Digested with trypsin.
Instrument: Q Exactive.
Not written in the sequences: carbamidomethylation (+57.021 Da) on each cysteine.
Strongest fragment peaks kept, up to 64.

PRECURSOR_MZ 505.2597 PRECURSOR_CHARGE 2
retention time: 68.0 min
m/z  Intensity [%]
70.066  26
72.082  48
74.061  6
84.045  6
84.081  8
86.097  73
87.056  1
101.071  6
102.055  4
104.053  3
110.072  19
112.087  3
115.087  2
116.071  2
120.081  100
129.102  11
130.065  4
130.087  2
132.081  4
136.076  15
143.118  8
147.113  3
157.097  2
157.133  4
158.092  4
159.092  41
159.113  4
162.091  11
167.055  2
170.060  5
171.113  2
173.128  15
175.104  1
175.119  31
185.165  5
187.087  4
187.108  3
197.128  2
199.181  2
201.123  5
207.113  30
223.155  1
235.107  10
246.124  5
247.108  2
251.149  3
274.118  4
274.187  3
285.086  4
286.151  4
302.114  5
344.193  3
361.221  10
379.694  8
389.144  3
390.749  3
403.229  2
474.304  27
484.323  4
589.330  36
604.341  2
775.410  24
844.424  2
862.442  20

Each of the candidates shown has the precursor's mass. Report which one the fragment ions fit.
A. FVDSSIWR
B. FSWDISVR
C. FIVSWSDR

Candidate B, FSWDISVR. For the b and y ions, the match counts are 2 for A, 8 for B and 2 for C.

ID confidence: near certain
Assigned peaks: 120.081 is imm F | 86.097 is imm L/I | 72.082 is imm V | 159.092 is imm W | 589.330 is y5 | 175.119 is y1 | 207.113 is a2 | 474.304 is y4 | 775.410 is y6 | 862.442 is y7 | 173.128 is IS-28 internal | 235.107 is b2 | 361.221 is y3 | 379.694 is y6-17(2+) | 201.123 is IS internal | 246.124 is SW-28 internal | 302.114 is WD internal | 158.092 is y1-17 | 274.118 is SW internal | 159.113 is SV-28 internal | 274.187 is y2 | 112.087 is imm R-17 | 389.144 is SWD internal | 344.193 is y3-17 | 187.108 is SV internal | 844.424 is y7-18